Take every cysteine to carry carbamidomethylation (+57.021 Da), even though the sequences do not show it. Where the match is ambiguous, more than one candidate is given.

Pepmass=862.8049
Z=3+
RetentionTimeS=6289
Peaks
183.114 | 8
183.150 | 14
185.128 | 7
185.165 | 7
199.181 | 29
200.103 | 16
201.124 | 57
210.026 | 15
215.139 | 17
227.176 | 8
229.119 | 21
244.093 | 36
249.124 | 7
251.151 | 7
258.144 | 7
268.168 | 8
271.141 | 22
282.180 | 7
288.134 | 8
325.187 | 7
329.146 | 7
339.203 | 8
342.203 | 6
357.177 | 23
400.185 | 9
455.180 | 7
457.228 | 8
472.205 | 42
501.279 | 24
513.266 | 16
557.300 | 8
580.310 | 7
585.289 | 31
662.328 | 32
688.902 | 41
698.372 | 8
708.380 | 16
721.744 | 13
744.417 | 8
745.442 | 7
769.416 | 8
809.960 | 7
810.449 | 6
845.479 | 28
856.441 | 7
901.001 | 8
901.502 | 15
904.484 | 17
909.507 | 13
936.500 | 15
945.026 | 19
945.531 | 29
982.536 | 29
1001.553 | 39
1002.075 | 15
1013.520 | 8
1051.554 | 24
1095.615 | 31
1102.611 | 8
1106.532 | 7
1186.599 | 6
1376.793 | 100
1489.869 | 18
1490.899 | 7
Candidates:
  DLQDLLAQAELPAILHTELNLQK: strong
Modifications: none; Elemental formula: C115H192N30O37; Monoisotopic mass: 2585.4065 Da; Mass error: -5.3 ppm; Matched intensity: 70%; Source protein: Angiotensinogen (AGT, P01019); Location: 382-404; Order taken from the database: D1-L2, Q8-A9, P12-I14, E18-K23
Assigned peaks: y6 at 744.417, y7 +T at 845.479, y8 +H at 982.536, y9 +L at 1095.615, y12 +PAI at 1376.793, y12 2+ at 688.902, y13 +L at 1489.869, y13 2+ at 745.442, y14 2+ +E at 809.960, y16 2+ +QA at 909.507, y17 2+ +A at 945.026, y18 2+ +L at 1001.553, b2 +DL at 229.119, b3 +Q at 357.177, b4 +D at 472.205, b5 +L at 585.289, b6 +L at 698.372, b7 +A at 769.416, y2-NH3 at 258.144, y16-NH3 2+ at 901.001, y17-NH3 2+ at 936.500, b4-NH3 at 455.180, a2 at 201.124, int. LA at 185.128, int. LL-CO at 199.181, int. AQ at 200.103, int. LL at 227.176, int. QD at 244.093, int. LH at 251.151, int. AQA at 271.141, int. LPA at 282.180, int. QAE at 329.146, int. DLL at 342.203, int. AQAE at 400.185, y16-NH3 2+ isotope at 901.502, y17 2+ isotope at 945.531

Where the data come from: Species sampled: Homo sapiens. The peptide ions were fragmented by HCD.